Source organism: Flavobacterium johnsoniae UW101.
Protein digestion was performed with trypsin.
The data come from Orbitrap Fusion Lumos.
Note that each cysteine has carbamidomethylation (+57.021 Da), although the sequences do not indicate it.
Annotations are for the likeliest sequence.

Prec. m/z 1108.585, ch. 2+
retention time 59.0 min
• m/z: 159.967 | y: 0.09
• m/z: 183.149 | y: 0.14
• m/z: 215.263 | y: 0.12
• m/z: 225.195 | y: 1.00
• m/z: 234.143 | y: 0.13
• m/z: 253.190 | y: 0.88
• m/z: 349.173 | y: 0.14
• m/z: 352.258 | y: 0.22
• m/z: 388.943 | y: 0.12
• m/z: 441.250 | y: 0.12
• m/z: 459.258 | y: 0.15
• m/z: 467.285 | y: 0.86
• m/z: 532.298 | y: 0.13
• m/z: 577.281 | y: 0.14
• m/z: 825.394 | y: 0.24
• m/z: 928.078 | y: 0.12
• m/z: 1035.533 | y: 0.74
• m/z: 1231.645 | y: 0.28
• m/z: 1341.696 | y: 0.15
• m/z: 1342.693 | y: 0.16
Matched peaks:
234.143,y2
349.173,y3
577.281,y5
825.394,y7
1035.533,y9
1231.645,y11
253.190,b2
352.258,b3
467.285,b4
1341.696,y12-H2O
1342.693,y12-NH3
225.195,a2
459.258,internal PIFT
First choice: [Delta:H(2)C(2)]-LIVDINYQPVPIFTIDDSK (confidence 90%)
Mods: an acetaldehyde adduct on the N-terminus
Explained intensity: 86%
Bond coverage: 9 of 18
Taxon: Flavobacterium johnsoniae
Order taken from the database: L1-I2, I5-Q8, P9-V10, P11-I12, F13-T14, I15-D16, S18-K19